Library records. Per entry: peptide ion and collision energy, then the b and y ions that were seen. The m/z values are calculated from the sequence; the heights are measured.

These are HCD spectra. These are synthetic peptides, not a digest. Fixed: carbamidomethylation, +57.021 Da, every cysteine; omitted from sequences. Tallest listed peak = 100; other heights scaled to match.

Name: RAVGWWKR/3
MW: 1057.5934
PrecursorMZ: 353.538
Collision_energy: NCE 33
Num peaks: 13
175.119 93 y1
228.146 38 b2
245.150 5 y3(2+)
303.214 70 y2
327.214 19 b3
338.190 1 y4(2+)
366.701 1 y5(2+)
384.235 100 b4
451.753 2 y7(2+)
489.293 96 y3
570.315 22 b5
675.373 9 y4
732.394 9 y5

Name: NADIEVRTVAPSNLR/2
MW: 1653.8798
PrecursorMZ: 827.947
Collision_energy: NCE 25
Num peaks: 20
175.119 9 y1
186.087 4 b2
288.203 1 y2
301.114 4 b3
414.198 2 b4
507.296 1 y9(2+)
543.241 2 b5
556.830 36 y10(2+)
586.331 6 y5
621.352 2 y11(2+)
642.309 1 b6
657.368 5 y6
677.894 100 y12(2+)
735.407 8 y13(2+)
740.891 1 b14(2+)
756.436 2 y7
857.484 4 y8
998.527 2 b9
1069.564 5 b10
1480.775 3 b14

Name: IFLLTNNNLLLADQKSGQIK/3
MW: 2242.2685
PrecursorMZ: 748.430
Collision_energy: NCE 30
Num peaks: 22
147.113 8 y1
260.197 7 y2
261.160 100 b2
374.244 34 b3
388.255 1 y3
445.277 11 y4
452.248 2 y8(2+)
487.328 3 b4
532.309 20 y5
714.414 4 y13(2+)
771.436 7 y14(2+)
816.461 6 b7
828.457 9 y15(2+)
878.981 25 y16(2+)
903.489 4 y8
935.523 21 y17(2+)
974.527 2 y9
992.065 21 y18(2+)
992.547 21 b18(2+)
1065.599 5 y19(2+)
1427.822 5 y13
1541.865 2 y14

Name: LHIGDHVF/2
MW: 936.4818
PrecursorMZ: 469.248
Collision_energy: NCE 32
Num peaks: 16
166.086 9 y1
251.150 100 b2
265.155 12 y2
337.174 47 b6(2+)
364.234 16 b3
386.709 4 b7(2+)
402.214 7 y3
412.706 25 y7(2+)
421.256 1 b4
517.241 2 y4
536.283 23 b5
574.262 15 y5
673.342 47 b6
687.346 33 y6
772.410 1 b7
824.405 4 y7

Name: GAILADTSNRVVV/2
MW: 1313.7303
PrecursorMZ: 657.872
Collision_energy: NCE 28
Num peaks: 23
118.086 6 y1
129.066 2 b2
217.155 25 y2
242.150 100 b3
355.234 44 b4
426.271 31 b5
472.324 3 y4
500.265 59 b10(2+)
537.301 3 y10(2+)
541.298 11 b6
549.799 12 b11(2+)
586.367 8 y5
593.843 2 y11(2+)
642.346 5 b7
673.399 14 y6
729.378 1 b8
774.447 25 y7
843.421 12 b9
889.474 60 y8
960.511 74 y9
999.522 13 b10
1073.595 26 y10
1098.590 36 b11

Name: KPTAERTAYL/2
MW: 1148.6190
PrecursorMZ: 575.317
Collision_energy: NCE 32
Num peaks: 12
132.102 6 y1
226.155 15 b2
295.165 6 y2
428.238 4 b8(2+)
509.769 4 b9(2+)
511.269 29 y9(2+)
623.351 5 y5
752.394 7 y6
823.431 23 y7
855.468 2 b8
924.479 48 y8
1021.531 100 y9

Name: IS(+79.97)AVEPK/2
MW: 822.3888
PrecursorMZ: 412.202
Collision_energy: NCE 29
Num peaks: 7
147.113 6 y1
244.166 100 y2
281.090 4 b2
373.208 8 y3
472.277 9 y4
543.314 12 y5
710.312 14 y6